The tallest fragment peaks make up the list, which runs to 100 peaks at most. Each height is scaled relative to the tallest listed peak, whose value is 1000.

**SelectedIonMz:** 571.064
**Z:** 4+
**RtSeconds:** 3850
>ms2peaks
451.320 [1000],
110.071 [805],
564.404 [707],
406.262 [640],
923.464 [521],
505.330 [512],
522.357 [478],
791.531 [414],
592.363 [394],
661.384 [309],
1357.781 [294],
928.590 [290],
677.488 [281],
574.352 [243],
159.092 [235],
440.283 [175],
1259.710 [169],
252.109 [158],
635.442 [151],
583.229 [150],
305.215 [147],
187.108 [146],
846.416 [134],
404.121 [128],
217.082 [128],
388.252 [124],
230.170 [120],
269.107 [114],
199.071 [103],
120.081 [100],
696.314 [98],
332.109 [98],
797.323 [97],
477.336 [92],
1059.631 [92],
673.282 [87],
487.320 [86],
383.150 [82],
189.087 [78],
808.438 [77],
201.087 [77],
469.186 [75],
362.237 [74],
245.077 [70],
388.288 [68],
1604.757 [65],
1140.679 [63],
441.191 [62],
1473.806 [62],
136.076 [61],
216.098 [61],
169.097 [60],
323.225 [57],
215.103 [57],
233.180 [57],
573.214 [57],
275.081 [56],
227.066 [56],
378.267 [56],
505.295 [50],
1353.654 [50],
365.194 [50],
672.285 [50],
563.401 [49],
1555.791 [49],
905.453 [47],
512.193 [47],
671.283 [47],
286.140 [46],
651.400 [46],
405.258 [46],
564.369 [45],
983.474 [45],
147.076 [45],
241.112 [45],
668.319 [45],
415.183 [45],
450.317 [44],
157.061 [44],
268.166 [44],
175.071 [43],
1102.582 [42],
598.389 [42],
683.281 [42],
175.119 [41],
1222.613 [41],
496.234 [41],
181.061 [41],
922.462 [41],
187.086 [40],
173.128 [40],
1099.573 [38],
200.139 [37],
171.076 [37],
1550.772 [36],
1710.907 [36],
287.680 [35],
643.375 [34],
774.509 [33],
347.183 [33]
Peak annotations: 451.320 -> y1 +K[+304.2071] | 564.404 -> y2 +L | 677.488 -> y3 +I | 791.531 -> y4 +N | 928.590 -> y5 +H | 1059.631 -> y6 +M | 1259.710 -> y8 +AE | 1473.806 -> y10 +DV | 406.262 -> b1 +[+304.2071]-T | 505.330 -> b2 +V | 592.363 -> b3 +S | 808.438 -> b5 +SE | 923.464 -> b6 +D | 1222.613 -> b9 +VAE | 1353.654 -> b10 +M | 1604.757 -> b12 +HN | 774.509 -> y4-NH3 | 487.320 -> b2-H2O | 574.352 -> b3-H2O | 661.384 -> b4-H2O | 905.453 -> b6-H2O | 378.267 -> a1 | 477.336 -> a2 | 564.369 -> a3 | 147.076 -> internal-SS-CO | 157.061 -> internal-SS-H2O | 169.097 -> internal-VS-H2O | 175.071 -> internal-SS | 187.108 -> internal-VS | 189.087 -> internal-SE-CO | 199.071 -> internal-SE-H2O | 201.087 -> internal-AE | 215.103 -> internal-DV | 217.082 -> internal-SE | 227.066 -> internal-ED-H2O | 241.112 -> internal-MH-CO | 245.077 -> internal-ED | 252.109 -> internal-HN | 269.107 -> internal-MH | 286.140 -> internal-DVA | 332.109 -> internal-SED | 365.194 -> internal-HNI | 383.150 -> internal-MHN | 415.183 -> internal-EDVA | 469.186 -> internal-AEMH | 496.234 -> internal-MHNI | 512.193 -> internal-EMHN | 110.071 -> immonium H | 305.215 -> tag ion
Top candidate: [+304.2071]-TVSSEDVAEMHNILK[+304.2071]
Posterior probability: 99%
Modified residues: a TMTpro tag on the N-terminus and a TMTpro tag on K15
Elemental formula: C86[13C]14H167N21[15N]4O32S
Monoisotopic mass: 2280.2281 Da
Bond coverage: 12 of 14
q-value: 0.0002
Protein: Phosphatidylinositol 5-phosphate 4-kinase type-2 beta (Pip4k2b, O88377)
Species: Rattus norvegicus
Order not shown by the fragments: S4-E5, A8-E9

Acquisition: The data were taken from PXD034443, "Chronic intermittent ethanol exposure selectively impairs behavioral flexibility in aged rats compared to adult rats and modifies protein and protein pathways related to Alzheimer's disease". Sampled organism(s): Rattus norvegicus. Conditions of this sample: material: hippocampus; time: young adult (8 weeks old at start); tmt mix: ethanol gavage and water gavage rats; fraction: 22. The digestion used trypsin. Data acquired on Q Exactive HF.